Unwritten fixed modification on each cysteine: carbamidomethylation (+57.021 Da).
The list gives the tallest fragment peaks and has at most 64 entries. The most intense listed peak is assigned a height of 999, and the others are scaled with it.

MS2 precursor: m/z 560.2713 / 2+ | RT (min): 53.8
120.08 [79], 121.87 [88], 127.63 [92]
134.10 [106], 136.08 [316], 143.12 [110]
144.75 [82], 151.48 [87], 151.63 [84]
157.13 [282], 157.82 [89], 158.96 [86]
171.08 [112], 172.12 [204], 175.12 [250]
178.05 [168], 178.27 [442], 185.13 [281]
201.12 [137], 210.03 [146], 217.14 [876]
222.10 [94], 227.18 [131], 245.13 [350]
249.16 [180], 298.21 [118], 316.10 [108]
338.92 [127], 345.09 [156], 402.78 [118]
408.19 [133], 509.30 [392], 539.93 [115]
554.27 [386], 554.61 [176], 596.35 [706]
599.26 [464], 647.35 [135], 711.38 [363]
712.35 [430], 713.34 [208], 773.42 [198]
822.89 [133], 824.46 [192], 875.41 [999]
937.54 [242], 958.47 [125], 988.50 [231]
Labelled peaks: immonium Y = 136.08, y1 = 175.12, a2 = 217.14, b2 = 245.13, b3 = 408.19, y4 = 599.26, y5 = 712.35, y6 = 875.41, y7 = 988.50
Best hit: MLYITCYR - 99%
Calculated monoisotopic mass: 1118.5253 Da; Precursor error: +2.5 ppm; Explained intensity: 36%; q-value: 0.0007; Protein: Tetratricopeptide repeat protein 21B (Ttc21b, Q0HA38); Protein positions: 705-712; Protein's organism: Mus musculus; Neutral mass: 1118.528 Da; Stretches of unproven order: T5-Y7

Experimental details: Taxon: Mus musculus. Sample conditions: material: testis; time: 4 weeks postnatal; extract: 80S ribosome (monosome) proteins. The peptides come from proteins digested with trypsin. For these measurements the instrument was Orbitrap Fusion Lumos and fragmentation was done by HCD.